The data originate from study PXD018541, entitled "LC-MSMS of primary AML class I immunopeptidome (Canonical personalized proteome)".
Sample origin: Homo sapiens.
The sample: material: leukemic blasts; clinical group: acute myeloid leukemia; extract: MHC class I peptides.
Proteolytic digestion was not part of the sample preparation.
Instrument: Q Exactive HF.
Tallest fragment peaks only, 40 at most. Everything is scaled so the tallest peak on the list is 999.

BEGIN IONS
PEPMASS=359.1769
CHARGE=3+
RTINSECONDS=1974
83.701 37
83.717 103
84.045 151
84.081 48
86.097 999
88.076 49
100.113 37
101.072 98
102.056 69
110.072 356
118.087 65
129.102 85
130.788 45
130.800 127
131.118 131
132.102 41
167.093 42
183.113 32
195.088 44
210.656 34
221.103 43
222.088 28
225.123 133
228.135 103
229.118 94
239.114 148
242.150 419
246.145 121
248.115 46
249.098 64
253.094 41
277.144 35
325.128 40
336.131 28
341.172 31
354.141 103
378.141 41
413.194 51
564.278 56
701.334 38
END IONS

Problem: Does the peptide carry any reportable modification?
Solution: No.

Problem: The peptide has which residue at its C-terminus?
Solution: V = valine.

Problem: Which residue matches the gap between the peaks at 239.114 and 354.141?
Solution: Peak-to-peak difference 115.027; matches aspartate (D), residue mass 115.027.

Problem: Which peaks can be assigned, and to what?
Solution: y1 = 118.087 | b2 = 239.114 | b3 = 354.141 | b5 = 564.278 | b6 = 701.334 | y2-18 = 229.118 | y4-17^2 = 248.115 | b2-18 = 221.103 | b3-18 = 336.131 | internal-HD = 253.094 | imm(E-18) = 84.045 | imm(L/I) = 86.097 | imm(Q) = 101.072 | imm(E) = 102.056 | imm(H) = 110.072

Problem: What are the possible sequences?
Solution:
- THDPLHQEV, almost certain

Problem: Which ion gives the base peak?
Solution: m/z 86.097, ion imm(L/I), the immonium ion of leucine or isoleucine.